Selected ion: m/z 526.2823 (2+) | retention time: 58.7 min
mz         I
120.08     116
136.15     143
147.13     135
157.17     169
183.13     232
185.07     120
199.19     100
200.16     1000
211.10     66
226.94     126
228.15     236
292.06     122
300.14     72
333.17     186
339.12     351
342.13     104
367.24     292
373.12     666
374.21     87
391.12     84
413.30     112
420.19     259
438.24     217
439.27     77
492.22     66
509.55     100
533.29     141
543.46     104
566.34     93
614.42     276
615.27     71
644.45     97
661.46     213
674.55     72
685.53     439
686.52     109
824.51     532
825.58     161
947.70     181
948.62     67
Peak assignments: 147.13 [y1 +K]; 333.17 [y2 +W]; 420.19 [y3 +S]; 533.29 [y4 +I]; 661.46 [y5 +Q]; 824.51 [y6 +Y]; 228.15 [b2 +NL]; 391.12 [b3 +Y]; 211.10 [b2-17]; 373.12 [b3-18]; 614.42 [b5-18]; 200.16 [a2]; 136.15 [imm Y]; 825.58 [y6 13C]
Plausible peptides:
- NLYQISWK, 0.99
Mods: none
Monoisotopic mass: 1050.5498 Da
Bonds covered: 6 of 7
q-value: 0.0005
Protein match: Proline--tRNA ligase (proS, A9W1L5)
Protein's organism: Methylorubrum extorquens
Residues whose order the peaks leave open: N1-L2

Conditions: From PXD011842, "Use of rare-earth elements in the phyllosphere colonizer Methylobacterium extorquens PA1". Source organism: Methylorubrum extorquens PA1. Proteins were digested with trypsin. Acquisition details: instrument Orbitrap Fusion, fragmentation HCD. Fragment m/z values are accurate only to about 0.5.